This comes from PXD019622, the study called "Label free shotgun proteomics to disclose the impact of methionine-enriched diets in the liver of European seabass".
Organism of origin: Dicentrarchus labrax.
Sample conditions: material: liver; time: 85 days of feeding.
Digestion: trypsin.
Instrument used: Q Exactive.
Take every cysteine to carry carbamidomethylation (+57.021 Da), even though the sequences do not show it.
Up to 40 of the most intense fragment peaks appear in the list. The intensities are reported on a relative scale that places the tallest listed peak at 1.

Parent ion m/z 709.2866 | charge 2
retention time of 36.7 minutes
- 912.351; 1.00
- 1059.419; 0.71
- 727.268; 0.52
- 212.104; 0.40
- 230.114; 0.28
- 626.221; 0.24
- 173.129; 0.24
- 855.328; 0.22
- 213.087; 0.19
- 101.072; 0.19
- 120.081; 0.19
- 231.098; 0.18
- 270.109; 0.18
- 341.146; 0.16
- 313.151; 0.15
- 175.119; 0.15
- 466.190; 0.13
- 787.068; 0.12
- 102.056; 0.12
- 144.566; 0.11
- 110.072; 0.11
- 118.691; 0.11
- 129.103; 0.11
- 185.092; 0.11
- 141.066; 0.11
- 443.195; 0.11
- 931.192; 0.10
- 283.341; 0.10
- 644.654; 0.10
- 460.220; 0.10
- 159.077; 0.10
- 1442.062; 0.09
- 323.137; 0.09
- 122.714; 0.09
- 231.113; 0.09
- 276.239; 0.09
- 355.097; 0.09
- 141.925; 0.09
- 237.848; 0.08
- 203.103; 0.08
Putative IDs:
1. AGTEFGQTCCMR (very high)
Precursor error: +0.1 ppm
Backbone bonds with an ion: 8 of 11
Protein's organism: Dicentrarchus labrax
Neutral mass: 1416.559 Da
Fragment ions: y1 175.119, y3 466.190, y4 626.221, y5 727.268, y6 855.328, y7 912.351, y8 1059.419, b3 230.114, b3-H2O 212.104, b4-H2O 341.146, a2 101.072, int. GT-H2O 141.066, int. GT 159.077, int. TE-CO 203.103, int. TE-H2O 213.087, int. TE 231.098, imm E 102.056, imm F 120.081